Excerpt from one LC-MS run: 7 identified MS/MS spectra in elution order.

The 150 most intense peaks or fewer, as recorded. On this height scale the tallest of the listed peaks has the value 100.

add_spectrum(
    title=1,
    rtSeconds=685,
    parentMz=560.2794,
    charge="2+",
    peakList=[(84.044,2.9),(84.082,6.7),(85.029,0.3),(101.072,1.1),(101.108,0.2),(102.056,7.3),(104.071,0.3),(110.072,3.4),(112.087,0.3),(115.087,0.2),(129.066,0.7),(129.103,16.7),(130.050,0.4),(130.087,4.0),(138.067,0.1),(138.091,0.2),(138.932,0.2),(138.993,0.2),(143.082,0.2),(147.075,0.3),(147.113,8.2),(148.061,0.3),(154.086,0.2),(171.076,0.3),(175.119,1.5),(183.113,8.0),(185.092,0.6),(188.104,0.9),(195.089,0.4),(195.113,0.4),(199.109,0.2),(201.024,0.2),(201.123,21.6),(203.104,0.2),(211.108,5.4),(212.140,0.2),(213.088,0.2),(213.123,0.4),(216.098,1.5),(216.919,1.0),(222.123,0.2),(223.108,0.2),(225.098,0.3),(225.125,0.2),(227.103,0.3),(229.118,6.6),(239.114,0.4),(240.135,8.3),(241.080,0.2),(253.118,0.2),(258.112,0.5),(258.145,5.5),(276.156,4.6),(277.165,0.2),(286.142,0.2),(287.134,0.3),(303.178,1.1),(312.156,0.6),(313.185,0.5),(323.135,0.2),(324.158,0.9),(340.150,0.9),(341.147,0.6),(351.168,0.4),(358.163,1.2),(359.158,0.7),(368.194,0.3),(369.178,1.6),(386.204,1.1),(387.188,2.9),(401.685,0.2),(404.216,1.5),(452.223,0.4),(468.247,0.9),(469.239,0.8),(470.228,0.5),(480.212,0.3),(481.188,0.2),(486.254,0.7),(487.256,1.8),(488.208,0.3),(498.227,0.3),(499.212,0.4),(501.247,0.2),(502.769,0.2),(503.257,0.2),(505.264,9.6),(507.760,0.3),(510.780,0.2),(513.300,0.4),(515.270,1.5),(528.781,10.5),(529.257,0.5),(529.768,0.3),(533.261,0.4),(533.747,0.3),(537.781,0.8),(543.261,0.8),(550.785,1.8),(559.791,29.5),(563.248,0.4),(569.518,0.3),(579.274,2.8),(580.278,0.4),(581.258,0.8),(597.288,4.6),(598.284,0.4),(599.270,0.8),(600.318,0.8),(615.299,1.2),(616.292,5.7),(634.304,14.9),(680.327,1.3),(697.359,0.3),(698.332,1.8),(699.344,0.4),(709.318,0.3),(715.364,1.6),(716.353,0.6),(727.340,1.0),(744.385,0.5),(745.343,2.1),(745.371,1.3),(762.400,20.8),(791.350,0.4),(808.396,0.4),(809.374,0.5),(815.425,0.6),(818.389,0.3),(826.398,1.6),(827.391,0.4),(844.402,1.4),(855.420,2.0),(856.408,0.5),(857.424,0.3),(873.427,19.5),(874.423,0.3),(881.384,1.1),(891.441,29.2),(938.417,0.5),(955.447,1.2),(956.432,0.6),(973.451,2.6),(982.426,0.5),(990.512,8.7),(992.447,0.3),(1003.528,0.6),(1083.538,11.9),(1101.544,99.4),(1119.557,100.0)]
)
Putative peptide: EVEKETQEK
Est. probability: 99%
Alternative assignments: none found
Modifications: none | Formula: C46H78N12O20 | Monoisotopic mass: 1118.5455 Da | Explained intensity: 59%
Fragment annotation: immonium E-18 at 84.044 | immonium K-17 at 84.082 | immonium Q at 101.072 | immonium K at 101.108 | a1 at 102.056 | y1-18 at 129.103 | y1-17 at 130.087 | y1 at 147.113 | a2 at 201.123 | b2-18 at 211.108 | b2 at 229.118 | y2-18 at 258.145 | y2 at 276.156 | b3-18 at 340.150 | internal-ETQ-18 at 341.147 | b3 at 358.163 | internal-ETQ at 359.158 | y3-18 at 386.204 | y3-17 at 387.188 | y3 at 404.216 | b4-18 at 468.247 | b4 at 486.254 | y4-18 at 487.256 | y4 at 505.264 | b5-18 at 597.288 | b5 at 615.299 | y5-18 at 616.292 | y5 at 634.304 | b6-18 at 698.332 | b6 at 716.353 | y6-18 at 744.385 | y6-17 at 745.371 | y6 at 762.400 | b7-18 at 826.398 | b7 at 844.402 | y7-18 at 873.427 | y7-18 isotope at 874.423 | y7 at 891.441 | b8 at 973.451 | y8 at 990.512 | precursor at 1119.557

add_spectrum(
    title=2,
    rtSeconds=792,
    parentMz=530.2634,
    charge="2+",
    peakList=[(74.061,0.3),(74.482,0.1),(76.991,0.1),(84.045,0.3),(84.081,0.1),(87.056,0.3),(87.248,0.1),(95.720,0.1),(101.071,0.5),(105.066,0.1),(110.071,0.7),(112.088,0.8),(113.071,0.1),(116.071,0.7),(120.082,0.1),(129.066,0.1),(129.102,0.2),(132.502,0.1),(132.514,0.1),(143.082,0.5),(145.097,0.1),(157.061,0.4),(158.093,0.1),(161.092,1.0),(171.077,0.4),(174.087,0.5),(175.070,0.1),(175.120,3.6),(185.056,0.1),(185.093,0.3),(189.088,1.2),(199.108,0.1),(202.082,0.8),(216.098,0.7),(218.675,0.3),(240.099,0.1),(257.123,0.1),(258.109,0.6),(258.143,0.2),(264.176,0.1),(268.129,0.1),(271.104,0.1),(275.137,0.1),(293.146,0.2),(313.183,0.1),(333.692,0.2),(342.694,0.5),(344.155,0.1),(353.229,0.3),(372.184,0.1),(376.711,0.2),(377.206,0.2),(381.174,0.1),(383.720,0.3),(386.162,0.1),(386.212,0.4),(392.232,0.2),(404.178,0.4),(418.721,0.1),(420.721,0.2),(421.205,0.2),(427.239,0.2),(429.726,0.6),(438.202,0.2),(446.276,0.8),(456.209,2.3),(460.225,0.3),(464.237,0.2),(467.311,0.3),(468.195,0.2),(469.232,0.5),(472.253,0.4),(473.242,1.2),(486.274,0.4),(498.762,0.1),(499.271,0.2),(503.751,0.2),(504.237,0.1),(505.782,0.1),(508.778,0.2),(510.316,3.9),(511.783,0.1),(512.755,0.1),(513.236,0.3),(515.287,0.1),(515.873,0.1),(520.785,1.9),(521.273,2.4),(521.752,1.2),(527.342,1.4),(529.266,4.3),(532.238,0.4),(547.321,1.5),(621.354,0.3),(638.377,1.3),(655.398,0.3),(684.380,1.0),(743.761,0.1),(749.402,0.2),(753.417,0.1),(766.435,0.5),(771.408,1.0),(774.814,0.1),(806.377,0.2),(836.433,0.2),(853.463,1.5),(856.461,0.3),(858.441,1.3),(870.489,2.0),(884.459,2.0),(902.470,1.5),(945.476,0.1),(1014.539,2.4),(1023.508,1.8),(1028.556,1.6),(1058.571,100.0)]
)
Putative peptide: NSSSHTGTLR
Est. probability: 90%
Alternative assignments: none found
Modifications: none | Formula: C41H70N16O17 | Monoisotopic mass: 1058.5105 Da | Explained intensity: 11%
Fragment annotation: immonium T at 74.061 | a1 at 87.056 | immonium H at 110.071 | immonium R-17 at 112.088 | y1-17 at 158.093 | a2 at 174.087 | y1 at 175.120 | b2-17 at 185.056 | b2 at 202.082 | b3-18 at 271.104 | y6-18^2 at 333.692 | y6^2 at 342.694 | y7-18^2 at 377.206 | y7^2 at 386.212 | y8-18^2 at 420.721 | y8^2 at 429.726 | y4 at 446.276 | y9-18^2 at 464.237 | y9^2 at 473.242 | precursor-17^2 at 521.752 | y5 at 547.321 | y6 at 684.380 | y7 at 771.408 | y8 at 858.441 | y9 at 945.476

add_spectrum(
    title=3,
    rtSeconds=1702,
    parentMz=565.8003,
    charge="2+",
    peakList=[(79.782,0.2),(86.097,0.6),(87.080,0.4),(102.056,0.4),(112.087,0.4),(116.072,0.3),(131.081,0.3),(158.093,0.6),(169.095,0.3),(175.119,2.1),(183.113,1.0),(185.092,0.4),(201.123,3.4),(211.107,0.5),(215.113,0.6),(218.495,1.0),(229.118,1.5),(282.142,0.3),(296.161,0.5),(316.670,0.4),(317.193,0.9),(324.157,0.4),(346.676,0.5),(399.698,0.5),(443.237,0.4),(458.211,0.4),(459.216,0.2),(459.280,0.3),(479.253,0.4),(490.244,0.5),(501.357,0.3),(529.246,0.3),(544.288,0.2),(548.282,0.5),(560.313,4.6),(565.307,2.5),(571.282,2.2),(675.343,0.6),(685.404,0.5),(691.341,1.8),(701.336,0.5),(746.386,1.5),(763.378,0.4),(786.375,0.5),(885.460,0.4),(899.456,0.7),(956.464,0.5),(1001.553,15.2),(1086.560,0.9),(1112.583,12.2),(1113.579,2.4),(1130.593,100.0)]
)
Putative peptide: EVRADTGGLGR
Est. probability: 99%
Alternative assignments: none found
Modifications: none | Formula: C45H79N17O17 | Monoisotopic mass: 1129.5840 Da | Explained intensity: 81%
Fragment annotation: immonium L/I at 86.097 | a1 at 102.056 | immonium R-17 at 112.087 | y1-17 at 158.093 | y1 at 175.119 | a2 at 201.123 | b2-18 at 211.107 | y2-17 at 215.113 | b2 at 229.118 | y9-17^2 at 443.237 | y6 at 560.313 | b5 at 571.282 | y7 at 675.343 | y8 at 746.386 | b8 at 786.375 | y9-17 at 885.460 | b9 at 899.456 | b10 at 956.464 | y10 at 1001.553 | precursor at 1130.593

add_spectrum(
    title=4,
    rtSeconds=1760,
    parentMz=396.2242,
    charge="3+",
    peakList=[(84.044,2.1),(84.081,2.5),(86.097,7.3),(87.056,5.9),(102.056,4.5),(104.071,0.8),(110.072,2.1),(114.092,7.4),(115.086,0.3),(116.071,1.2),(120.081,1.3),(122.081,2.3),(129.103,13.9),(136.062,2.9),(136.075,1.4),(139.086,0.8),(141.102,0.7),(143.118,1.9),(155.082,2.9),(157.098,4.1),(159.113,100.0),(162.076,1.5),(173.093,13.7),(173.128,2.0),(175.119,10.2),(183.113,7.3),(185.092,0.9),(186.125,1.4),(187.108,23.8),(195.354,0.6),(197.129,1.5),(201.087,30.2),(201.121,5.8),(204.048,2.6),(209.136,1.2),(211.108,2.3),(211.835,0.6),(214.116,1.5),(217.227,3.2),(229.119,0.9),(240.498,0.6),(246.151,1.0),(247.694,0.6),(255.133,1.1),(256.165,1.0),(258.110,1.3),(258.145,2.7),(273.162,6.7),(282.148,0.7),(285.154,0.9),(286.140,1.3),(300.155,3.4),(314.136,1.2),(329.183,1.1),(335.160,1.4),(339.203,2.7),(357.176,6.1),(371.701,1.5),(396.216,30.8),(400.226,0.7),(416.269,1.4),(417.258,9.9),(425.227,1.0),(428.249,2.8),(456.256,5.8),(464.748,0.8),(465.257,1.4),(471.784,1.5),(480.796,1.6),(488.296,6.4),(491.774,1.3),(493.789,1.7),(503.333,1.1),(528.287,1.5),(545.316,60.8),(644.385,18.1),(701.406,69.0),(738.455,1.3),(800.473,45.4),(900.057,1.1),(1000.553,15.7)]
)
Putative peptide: SVAEVGVGAGGKR
Est. probability: 99%
Alternative assignments: none found
Modifications: none | Formula: C49H87N17O17 | Monoisotopic mass: 1185.6466 Da | Explained intensity: 79%
Fragment annotation: immonium E-18 at 84.044 | immonium K-17 at 84.081 | immonium E at 102.056 | internal-VG-28 at 129.103 | internal-VG at 157.098 | a2 at 159.113 | internal-AE-28 at 173.093 | y1 at 175.119 | internal-GK at 186.125 | b2 at 187.108 | internal-AE at 201.087 | internal-EV-18 at 211.108 | internal-EV at 229.119 | internal-VGV at 256.165 | b3 at 258.145 | y6^2 at 273.162 | internal-GVGA at 285.154 | internal-EVG at 286.140 | internal-VAE at 300.155 | internal-AEVG at 357.176 | y4-17 at 400.226 | y4 at 417.258 | y10-18^2 at 456.256 | y5 at 488.296 | y11-18^2 at 491.774 | y6-17 at 528.287 | y6 at 545.316 | y7 at 644.385 | y8 at 701.406 | y9 at 800.473 | y11 at 1000.553

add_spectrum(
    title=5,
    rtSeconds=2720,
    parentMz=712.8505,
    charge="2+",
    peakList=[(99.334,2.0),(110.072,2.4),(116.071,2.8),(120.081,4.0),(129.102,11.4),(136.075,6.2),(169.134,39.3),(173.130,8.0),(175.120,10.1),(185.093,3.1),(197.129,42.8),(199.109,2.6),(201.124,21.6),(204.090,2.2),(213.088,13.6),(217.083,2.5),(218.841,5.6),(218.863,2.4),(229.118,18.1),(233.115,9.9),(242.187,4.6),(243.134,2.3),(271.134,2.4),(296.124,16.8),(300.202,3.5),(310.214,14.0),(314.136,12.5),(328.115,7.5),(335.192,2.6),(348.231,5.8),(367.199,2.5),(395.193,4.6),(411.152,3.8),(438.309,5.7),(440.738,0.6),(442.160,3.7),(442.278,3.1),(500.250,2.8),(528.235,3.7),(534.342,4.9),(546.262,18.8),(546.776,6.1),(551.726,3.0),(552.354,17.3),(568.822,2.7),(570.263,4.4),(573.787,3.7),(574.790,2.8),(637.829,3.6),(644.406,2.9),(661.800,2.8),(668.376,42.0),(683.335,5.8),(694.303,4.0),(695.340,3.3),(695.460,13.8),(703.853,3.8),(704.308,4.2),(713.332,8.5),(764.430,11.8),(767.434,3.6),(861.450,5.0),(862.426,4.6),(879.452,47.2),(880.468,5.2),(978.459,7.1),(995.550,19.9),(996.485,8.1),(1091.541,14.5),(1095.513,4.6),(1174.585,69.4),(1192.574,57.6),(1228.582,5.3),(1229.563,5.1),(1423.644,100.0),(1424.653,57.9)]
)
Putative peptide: PVLKNPDDPDTVD
Est. probability: 99%
Alternative assignments: none found
Modifications: none | Formula: C61H97N15O24 | Monoisotopic mass: 1423.6831 Da | Explained intensity: 53%
Fragment annotation: a2 at 169.134 | internal-TV-28 at 173.130 | internal-PD-28 at 185.093 | b2 at 197.129 | internal-TV at 201.124 | internal-PD at 213.088 | internal-DT at 217.083 | y2 at 233.115 | internal-LK at 242.187 | internal-PDT-18 at 296.124 | b3 at 310.214 | internal-PDT at 314.136 | internal-PDD at 328.115 | b4 at 438.309 | internal-NPDD at 442.160 | y5-18 at 528.235 | b5-18 at 534.342 | b10^2 at 546.262 | b5 at 552.354 | b12-17^2 at 637.829 | precursor-18^2 at 703.853 | b7 at 764.430 | b8-18 at 861.450 | b8-17 at 862.426 | b8 at 879.452 | b10 at 1091.541 | b11-18 at 1174.585 | b11 at 1192.574 | y11 at 1228.582

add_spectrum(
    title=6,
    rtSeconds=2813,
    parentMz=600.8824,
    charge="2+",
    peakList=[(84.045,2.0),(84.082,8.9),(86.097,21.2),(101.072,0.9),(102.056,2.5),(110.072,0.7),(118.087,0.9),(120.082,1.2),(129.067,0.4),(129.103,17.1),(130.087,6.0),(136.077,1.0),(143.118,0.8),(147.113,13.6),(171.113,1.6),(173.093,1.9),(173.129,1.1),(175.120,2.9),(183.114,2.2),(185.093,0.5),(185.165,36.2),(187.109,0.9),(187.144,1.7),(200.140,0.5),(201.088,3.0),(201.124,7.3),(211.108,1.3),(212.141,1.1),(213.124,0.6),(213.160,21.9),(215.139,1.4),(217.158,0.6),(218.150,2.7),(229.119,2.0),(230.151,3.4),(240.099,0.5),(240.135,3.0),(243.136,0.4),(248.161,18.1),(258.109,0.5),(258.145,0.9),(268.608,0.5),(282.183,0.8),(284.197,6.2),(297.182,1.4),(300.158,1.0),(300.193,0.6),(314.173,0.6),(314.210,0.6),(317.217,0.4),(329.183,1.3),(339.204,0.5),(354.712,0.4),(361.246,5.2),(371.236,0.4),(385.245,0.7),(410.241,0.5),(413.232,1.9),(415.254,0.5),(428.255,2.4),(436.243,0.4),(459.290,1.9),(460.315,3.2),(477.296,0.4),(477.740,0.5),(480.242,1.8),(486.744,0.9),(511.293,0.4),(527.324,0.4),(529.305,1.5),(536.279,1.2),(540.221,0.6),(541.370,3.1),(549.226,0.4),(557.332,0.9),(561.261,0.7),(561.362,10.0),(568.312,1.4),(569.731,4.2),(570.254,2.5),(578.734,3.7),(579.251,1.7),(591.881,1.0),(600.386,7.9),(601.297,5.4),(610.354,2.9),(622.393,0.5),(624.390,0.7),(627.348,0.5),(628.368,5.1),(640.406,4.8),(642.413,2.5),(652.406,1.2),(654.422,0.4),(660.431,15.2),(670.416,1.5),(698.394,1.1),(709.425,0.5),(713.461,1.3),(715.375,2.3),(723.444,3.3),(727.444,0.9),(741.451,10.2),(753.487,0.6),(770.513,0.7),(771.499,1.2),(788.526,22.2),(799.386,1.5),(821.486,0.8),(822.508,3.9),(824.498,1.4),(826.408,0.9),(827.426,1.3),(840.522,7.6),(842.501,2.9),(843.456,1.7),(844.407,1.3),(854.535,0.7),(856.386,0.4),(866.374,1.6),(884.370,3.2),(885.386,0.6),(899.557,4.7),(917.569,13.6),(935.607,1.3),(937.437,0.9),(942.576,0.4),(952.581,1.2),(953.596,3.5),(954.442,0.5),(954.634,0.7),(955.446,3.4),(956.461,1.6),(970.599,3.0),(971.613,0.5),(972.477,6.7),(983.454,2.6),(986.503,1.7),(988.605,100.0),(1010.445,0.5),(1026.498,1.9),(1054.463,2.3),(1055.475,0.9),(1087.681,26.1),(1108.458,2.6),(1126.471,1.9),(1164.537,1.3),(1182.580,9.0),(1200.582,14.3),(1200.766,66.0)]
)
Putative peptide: LVAEKVTVITK
Est. probability: 99%
Alternative assignments: none found
Modifications: none | Formula: C55H101N13O16 | Monoisotopic mass: 1199.7489 Da | Explained intensity: 75%
Fragment annotation: immonium E-18 at 84.045 | immonium K-17 at 84.082 | immonium L/I at 86.097 | immonium E at 102.056 | y1-18 at 129.103 | y1-17 at 130.087 | internal-VA-28 at 143.118 | y1 at 147.113 | internal-VA at 171.113 | internal-AE-28 at 173.093 | internal-VT-28 at 173.129 | internal-VT-18 at 183.114 | a2 at 185.165 | internal-IT-28 at 187.144 | internal-AE at 201.088 | internal-VT at 201.124 | b2 at 213.160 | internal-IT at 215.139 | y2-18 at 230.151 | internal-EK-18 at 240.135 | y2 at 248.161 | internal-EK at 258.145 | internal-VTV-18 at 282.183 | b3 at 284.197 | internal-VAE at 300.158 | internal-VTV at 300.193 | internal-TVI at 314.210 | internal-AEK at 329.183 | y3 at 361.246 | internal-TVIT at 415.254 | y8^2 at 459.290 | y4 at 460.315 | y5 at 561.362 | precursor-18^2 at 591.881 | b6-18 at 622.393 | b6 at 640.406 | y6 at 660.431 | a7 at 713.461 | b7-18 at 723.444 | b7 at 741.451 | y7-18 at 770.513 | y7-17 at 771.499 | y7 at 788.526 | b8-18 at 822.508 | b8 at 840.522 | y8-18 at 899.557 | y8 at 917.569 | b9 at 953.596 | y9-18 at 970.599 | y9 at 988.605 | y10 at 1087.681 | precursor at 1200.766

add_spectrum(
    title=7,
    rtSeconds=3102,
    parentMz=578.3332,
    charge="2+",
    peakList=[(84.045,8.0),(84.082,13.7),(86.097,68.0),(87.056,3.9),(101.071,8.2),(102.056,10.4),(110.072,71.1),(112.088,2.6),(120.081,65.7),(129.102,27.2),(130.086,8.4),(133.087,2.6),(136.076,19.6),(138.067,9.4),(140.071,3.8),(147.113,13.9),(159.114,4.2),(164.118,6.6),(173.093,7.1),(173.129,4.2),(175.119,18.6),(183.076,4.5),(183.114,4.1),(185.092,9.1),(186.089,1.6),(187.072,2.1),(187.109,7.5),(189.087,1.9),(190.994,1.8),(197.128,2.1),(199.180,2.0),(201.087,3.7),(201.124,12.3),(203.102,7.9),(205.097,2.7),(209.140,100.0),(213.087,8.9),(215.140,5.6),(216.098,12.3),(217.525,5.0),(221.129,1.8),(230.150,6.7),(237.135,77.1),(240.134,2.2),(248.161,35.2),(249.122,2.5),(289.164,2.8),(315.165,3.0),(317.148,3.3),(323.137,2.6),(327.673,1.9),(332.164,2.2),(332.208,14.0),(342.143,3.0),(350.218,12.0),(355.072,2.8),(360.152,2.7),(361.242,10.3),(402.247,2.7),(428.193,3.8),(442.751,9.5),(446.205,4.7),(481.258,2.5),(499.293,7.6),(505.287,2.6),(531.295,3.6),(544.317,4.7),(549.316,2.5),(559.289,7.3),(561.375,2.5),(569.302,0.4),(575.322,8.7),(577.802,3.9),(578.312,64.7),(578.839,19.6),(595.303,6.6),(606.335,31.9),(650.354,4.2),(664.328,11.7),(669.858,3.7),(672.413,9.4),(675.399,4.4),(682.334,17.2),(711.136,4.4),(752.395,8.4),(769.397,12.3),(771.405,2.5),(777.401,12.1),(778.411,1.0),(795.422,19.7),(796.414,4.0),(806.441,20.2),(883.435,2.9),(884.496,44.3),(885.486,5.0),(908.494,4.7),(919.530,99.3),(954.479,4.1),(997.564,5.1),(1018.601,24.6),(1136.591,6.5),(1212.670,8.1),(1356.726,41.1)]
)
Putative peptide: HVIMNSLITK
Est. probability: 99%
Alternative assignments: none found
Modifications: none | Formula: C51H90N14O14S | Monoisotopic mass: 1154.6482 Da | Explained intensity: 54%
Fragment annotation: immonium K-17 at 84.082 | immonium L/I at 86.097 | immonium N at 87.056 | immonium H at 110.072 | y1-18 at 129.102 | y1-17 at 130.086 | y1 at 147.113 | internal-SL-28 at 173.129 | internal-SL-18 at 183.114 | internal-IT-18 at 197.128 | internal-SL at 201.124 | a2 at 209.140 | internal-IT at 215.140 | y2-18 at 230.150 | b2 at 237.135 | y2 at 248.161 | internal-NSL at 315.165 | b3-18 at 332.208 | b3 at 350.218 | y3 at 361.242 | internal-IMNS at 446.205 | b4 at 481.258 | b9^2 at 505.287 | b5 at 595.303 | b6-18 at 664.328 | y6 at 675.399 | b6 at 682.334 | b7-18 at 777.401 | b7-18 isotope at 778.411 | b7 at 795.422 | y7 at 806.441 | b8 at 908.494 | y8 at 919.530 | y9 at 1018.601

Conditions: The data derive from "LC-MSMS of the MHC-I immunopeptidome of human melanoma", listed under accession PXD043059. The sample analysed here came from Homo sapiens. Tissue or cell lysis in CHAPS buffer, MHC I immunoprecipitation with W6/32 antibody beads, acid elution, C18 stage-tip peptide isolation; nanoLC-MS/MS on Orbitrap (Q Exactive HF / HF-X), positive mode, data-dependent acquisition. Experimental condition: extract: MHC class I immunoprecipitated peptides. The analysis was done without digesting the sample with a protease.